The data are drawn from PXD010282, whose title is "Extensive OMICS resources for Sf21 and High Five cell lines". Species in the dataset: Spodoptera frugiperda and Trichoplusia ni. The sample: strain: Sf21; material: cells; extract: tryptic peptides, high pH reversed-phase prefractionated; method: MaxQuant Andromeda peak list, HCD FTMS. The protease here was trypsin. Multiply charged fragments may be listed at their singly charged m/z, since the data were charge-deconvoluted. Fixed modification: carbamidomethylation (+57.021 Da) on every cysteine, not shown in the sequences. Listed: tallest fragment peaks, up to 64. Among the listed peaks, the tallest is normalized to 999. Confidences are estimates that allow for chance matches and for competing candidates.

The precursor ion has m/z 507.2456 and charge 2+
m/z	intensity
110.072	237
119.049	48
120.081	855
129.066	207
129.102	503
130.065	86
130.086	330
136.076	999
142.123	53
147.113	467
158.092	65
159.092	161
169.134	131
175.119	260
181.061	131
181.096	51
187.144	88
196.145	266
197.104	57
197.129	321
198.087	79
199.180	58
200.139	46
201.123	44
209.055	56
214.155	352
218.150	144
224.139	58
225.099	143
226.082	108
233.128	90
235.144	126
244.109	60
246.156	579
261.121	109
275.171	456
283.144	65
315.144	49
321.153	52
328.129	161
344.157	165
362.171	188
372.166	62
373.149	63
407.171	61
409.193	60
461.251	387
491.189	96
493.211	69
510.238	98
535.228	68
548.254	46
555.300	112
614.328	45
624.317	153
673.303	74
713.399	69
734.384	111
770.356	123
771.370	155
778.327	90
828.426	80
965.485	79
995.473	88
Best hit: QNFYWGAK (99%)
Modified residues: none; Chemical formula: C49H64N12O12; Calculated monoisotopic mass: 1012.4767 Da; Share of listed intensity explained: 51%; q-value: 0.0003; Precursor neutral mass: 1012.477 Da
Fragment ions: 120.08 immonium F, 129.07 internal GA, 129.10 y1-H2O, 130.09 y1-NH3, 136.08 immonium Y, 147.11 y1, 159.09 immonium W, 200.14 y2-H2O, 201.12 y2-NH3, 218.15 y2, 225.10 b2-H2O, 226.08 b2-NH3, 244.11 internal WG, 275.17 y3, 315.14 internal WGA, 372.17 b3-H2O, 373.15 b3-NH3, 407.17 internal YWG, 461.25 y4, 535.23 b4-H2O, 624.32 y5, 778.33 b6-H2O